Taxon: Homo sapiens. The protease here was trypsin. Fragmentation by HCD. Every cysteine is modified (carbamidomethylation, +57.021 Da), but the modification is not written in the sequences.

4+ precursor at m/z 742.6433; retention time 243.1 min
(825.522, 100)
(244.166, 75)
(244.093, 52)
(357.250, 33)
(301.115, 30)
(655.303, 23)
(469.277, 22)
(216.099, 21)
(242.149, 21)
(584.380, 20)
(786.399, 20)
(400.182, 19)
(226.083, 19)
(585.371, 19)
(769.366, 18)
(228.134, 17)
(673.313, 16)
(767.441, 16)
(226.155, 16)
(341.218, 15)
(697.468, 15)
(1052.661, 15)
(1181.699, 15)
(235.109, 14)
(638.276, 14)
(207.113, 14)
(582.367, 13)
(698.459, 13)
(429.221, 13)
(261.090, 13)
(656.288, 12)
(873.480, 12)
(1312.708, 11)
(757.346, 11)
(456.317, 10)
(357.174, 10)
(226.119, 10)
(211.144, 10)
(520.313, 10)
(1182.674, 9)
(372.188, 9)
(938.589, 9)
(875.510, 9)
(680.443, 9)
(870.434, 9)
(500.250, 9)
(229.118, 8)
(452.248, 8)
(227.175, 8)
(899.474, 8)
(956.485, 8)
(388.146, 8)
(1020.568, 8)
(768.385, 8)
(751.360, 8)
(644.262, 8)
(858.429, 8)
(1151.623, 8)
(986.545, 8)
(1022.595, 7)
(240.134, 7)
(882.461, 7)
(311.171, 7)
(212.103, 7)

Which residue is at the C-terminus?
Lysine, written K.

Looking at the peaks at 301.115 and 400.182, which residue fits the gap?
gap=99.067; residue=valine (V); residue mass=99.068

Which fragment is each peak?
| m/z | ion |
|---|---|
| 244.166 | y2+ |
| 357.250 | y3+ |
| 456.317 | y4+ |
| 584.380 | y5+ |
| 697.468 | y6+ |
| 825.522 | y8+ |
| 938.589 | y9+ |
| 1052.661 | y10+ |
| 1181.699 | y11+ |
| 1312.708 | y12+ |
| 244.093 | b2+ |
| 301.115 | b3+ |
| 400.182 | b4+ |
| 673.313 | b7+ |
| 786.399 | b8+ |
| 899.474 | b9+ |
| 226.155 | y2-H2O+ |
| 680.443 | y6-NH3+ |
| 226.083 | b2-H2O+ |
| 655.303 | b7-H2O+ |
| 656.288 | b7-NH3+ |
| 768.385 | b8-H2O+ |
| 769.366 | b8-NH3+ |
| 882.461 | b9-NH3+ |
| 216.099 | a2+ |
| 372.188 | a4+ |
| 211.144 | int LP |
| 227.175 | int LL |
| 228.134 | int NI |
| 242.149 | int QL |
| 261.090 | int ME |
| 341.218 | int IQV |
| 357.174 | int DQL |
| 388.146 | int SNAD |

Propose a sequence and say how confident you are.
NEGVSSVLLGASNADQLMENIGAIQVLPK
Certainty: 0.99

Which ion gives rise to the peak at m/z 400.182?
It is b4+ at m/z 400.182: the first 4 residues (NEGV), charge 1+.

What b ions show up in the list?
b2, b3, b4, b7, b8 and b9.